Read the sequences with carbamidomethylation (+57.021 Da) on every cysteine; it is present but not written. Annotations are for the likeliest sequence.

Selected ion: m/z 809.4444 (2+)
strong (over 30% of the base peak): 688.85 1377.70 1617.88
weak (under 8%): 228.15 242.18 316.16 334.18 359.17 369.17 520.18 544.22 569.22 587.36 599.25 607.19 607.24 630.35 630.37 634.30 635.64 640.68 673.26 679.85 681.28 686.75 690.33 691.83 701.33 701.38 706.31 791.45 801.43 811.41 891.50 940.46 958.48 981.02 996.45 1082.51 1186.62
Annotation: 891.50 -> y7; 688.85 -> y12^2+; 242.18 -> b2 +LK; 679.85 -> y12-18^2+; 811.41 -> b8-17; 1617.88 -> p
Top candidate: LKPGEAMTVQFIQR - tentative, 60%; alternatively another sequence or form - tentative, 40%
Measured neutral mass: 1616.874 Da

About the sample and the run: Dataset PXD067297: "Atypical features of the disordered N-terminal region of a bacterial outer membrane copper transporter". Sample origin: Caulobacter vibrioides NA1000. Sample details: strain: NA1000; medium: PYE. The protein sample was treated with trypsin for digestion. The instrument was timsTOF Pro.